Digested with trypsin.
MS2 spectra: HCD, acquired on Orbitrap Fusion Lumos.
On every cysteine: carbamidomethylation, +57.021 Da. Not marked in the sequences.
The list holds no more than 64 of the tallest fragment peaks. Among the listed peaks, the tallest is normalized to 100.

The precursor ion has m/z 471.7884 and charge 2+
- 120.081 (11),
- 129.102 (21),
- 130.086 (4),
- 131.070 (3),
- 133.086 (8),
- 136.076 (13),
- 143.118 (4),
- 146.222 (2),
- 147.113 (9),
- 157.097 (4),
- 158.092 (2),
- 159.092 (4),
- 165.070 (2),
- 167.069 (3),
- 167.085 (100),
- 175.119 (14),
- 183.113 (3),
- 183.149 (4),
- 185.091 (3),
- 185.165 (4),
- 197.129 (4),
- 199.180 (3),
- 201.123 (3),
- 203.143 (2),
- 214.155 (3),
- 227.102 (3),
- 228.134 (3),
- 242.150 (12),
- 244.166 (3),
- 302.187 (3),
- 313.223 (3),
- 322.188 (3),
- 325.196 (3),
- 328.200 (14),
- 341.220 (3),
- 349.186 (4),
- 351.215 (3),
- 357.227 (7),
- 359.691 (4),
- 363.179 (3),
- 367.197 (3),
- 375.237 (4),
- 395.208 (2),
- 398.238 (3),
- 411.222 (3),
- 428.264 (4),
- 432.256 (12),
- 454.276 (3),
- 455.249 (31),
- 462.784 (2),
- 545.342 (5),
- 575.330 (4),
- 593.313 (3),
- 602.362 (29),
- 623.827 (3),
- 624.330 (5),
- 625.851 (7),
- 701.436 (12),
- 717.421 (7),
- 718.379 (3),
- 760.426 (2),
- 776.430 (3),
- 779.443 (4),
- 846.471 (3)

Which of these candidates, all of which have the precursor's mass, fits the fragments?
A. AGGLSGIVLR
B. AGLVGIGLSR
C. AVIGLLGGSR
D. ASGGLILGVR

The answer is AGLVGIGLSR, option B.

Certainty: almost certain, 99%
Peak annotations:
158.092 y1-NH3
175.119 y1
214.155 a3
228.134 internal GIG
242.150 b3
313.223 a4
341.220 b4
351.215 y7++
357.227 y3-H2O
375.237 y3
398.238 b5
432.256 y4
462.784 parent-H2O++
545.342 y5
602.362 y6
701.436 y7